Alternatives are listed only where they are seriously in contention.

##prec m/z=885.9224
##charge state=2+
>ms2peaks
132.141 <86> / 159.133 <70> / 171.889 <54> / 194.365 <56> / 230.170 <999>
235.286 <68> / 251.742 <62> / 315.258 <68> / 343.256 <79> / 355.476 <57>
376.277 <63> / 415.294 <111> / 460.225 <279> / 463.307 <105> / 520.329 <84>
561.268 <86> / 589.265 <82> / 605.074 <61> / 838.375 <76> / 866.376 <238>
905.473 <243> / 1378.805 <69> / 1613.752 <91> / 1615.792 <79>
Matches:
1. [+229.1629]-DDEYNPC[+57.0215]QGSK[+229.1629] [99%]
Modifications: a TMT 6/10/11-plex tag on the N-terminus, carbamidomethylation on C7 and a TMT 6/10/11-plex tag on K11
Calculated mass: 1769.8296 Da
Intensity explained: 69%
Bonds covered: 6 of 10
Observed mass: 1769.830 Da
Order taken from the database: D1-D2, Y4-N5, P6-Q8
Annotation:
mz,ion
230.170,cleaved tag
460.225,b2
905.473,y6
866.376,b5
463.307,y2
561.268,a3
520.329,y3
589.265,b3
838.375,a5
376.277,y1

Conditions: Species of origin: Homo sapiens. Sample conditions: material: lysate mix of HEK293, K-562, HepG2 cells and placenta; method: kinobeads pull-down, TMT labelled. The peptides result from digestion with trypsin.